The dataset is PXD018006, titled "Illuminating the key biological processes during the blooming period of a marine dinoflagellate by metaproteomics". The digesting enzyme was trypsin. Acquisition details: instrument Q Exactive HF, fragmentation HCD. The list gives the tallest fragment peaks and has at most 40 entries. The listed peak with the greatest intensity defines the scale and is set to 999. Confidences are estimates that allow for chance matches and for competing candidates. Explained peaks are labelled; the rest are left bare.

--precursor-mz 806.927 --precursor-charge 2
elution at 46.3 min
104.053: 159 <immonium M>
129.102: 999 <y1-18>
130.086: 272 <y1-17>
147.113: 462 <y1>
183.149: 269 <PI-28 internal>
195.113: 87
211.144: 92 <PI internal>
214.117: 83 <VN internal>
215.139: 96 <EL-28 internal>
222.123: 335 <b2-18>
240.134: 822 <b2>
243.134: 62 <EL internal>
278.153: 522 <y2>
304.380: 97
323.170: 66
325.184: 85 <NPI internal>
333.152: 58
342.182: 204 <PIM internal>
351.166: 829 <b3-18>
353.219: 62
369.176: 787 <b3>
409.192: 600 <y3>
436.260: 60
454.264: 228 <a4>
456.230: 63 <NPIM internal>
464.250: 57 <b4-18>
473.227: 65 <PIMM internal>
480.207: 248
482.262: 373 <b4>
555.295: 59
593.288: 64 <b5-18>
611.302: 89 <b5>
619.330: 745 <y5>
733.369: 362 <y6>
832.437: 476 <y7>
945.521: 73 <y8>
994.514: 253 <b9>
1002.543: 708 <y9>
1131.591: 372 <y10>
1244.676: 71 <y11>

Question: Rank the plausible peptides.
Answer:
* (-17.03)-QKELEGIVNPIMMK (99%)

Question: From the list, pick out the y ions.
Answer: y1, y2, y3, y5, y6, y7, y8, y9, y10 and y11.

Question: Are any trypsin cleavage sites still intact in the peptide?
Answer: The chain stayed uncut after K2, which makes 1.